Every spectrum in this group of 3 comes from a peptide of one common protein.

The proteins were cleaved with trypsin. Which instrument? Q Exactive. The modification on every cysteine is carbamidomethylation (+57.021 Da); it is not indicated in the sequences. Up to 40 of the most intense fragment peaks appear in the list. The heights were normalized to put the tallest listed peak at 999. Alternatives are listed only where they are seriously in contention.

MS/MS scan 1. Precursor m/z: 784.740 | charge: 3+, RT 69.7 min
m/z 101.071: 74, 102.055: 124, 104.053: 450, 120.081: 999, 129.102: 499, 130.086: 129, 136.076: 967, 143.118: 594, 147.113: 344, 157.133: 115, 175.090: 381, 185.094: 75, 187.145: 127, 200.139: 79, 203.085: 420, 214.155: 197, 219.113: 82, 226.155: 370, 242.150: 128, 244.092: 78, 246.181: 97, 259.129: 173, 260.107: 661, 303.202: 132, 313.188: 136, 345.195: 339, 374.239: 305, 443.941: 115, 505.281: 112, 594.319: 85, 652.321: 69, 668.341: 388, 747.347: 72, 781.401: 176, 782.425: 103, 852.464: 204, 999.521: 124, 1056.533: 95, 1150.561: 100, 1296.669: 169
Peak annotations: 102.055 = immonium E, 104.053 = immonium M, 120.081 = immonium F, 129.102 = y1-H2O, 130.086 = y1-NH3, 136.076 = immonium Y, 147.113 = y1, 175.090 = a2, 203.085 = b2, 219.113 = int(FA), 226.155 = int(PK), 242.150 = int(AGI), 246.181 = y2, 260.107 = b3, 303.202 = y3, 313.188 = int(SPK), 374.239 = y4, 505.281 = y5, 668.341 = y6, 852.464 = y8, 999.521 = y9, 1056.533 = b10, 1296.669 = y12
ID: MAGILSPKEEPAEFALYMAGVK
P(correct): 0.99

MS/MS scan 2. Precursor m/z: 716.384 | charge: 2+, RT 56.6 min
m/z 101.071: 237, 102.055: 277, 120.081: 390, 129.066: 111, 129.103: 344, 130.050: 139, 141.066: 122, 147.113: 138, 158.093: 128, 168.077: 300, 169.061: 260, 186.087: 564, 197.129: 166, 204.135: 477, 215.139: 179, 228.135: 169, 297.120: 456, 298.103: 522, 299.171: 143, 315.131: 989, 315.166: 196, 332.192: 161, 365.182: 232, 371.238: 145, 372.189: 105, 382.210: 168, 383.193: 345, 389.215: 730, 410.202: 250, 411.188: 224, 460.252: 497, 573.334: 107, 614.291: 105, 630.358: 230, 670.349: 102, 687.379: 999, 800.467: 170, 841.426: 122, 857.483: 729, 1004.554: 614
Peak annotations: 101.071 = a1, 102.055 = immonium E, 120.081 = immonium F, 129.066 = int(AG), 129.103 = y1-H2O, 147.113 = y1, 158.093 = a2, 168.077 = b2-H2O, 169.061 = b2-NH3, 186.087 = b2, 204.135 = y2, 228.135 = int(GIG), 297.120 = b3-H2O, 298.103 = b3-NH3, 299.171 = int(GGLA), 315.131 = b3, 315.166 = y3-NH3, 332.192 = y3, 372.189 = y4-NH3, 389.215 = y4, 410.202 = b4-H2O, 411.188 = b4-NH3, 460.252 = y5, 573.334 = y6, 614.291 = b6-H2O, 630.358 = y7, 670.349 = y8-NH3, 687.379 = y8, 800.467 = y9, 841.426 = b9-H2O, 857.483 = y10, 1004.554 = y11
ID: QGEIFGIGGLAGQGK
P(correct): 0.99

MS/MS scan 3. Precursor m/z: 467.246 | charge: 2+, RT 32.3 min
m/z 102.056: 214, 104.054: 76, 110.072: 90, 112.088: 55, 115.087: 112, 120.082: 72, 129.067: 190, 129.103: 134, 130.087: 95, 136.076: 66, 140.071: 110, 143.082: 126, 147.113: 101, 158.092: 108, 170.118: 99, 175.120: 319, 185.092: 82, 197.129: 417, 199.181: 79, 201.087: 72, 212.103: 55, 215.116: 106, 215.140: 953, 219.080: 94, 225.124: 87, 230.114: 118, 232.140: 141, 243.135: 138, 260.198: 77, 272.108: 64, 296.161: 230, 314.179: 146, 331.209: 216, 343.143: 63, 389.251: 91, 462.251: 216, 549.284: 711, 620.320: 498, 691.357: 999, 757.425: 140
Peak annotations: 102.056 = a1, 104.054 = immonium M, 112.088 = immonium R-NH3, 115.087 = int(AA-CO), 143.082 = int(AA), 158.092 = y1-NH3, 175.120 = y1, 212.103 = int(AAS-H2O), 215.116 = y2-NH3, 215.140 = a2, 219.080 = int(SM), 225.124 = b2-H2O, 230.114 = int(AAS), 232.140 = y2, 243.135 = b2, 296.161 = b3-H2O, 314.179 = y3-NH3, 331.209 = y3, 462.251 = y4, 549.284 = y5, 620.320 = y6, 691.357 = y7
ID: EIAASMVGR
P(correct): 0.99

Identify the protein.
ABC transporter, ATP-binding protein (FUT82_04210, A0A0B7GYK8, Treponema phagedenis).

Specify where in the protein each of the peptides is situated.
EIAASMVGR (251-259), QGEIFGIGGLAGQGK (301-315), MAGILSPKEEPAEFALYMAGVK (505-526).

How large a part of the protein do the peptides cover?
The coverage comes to 46 of 526 residues, or 9%.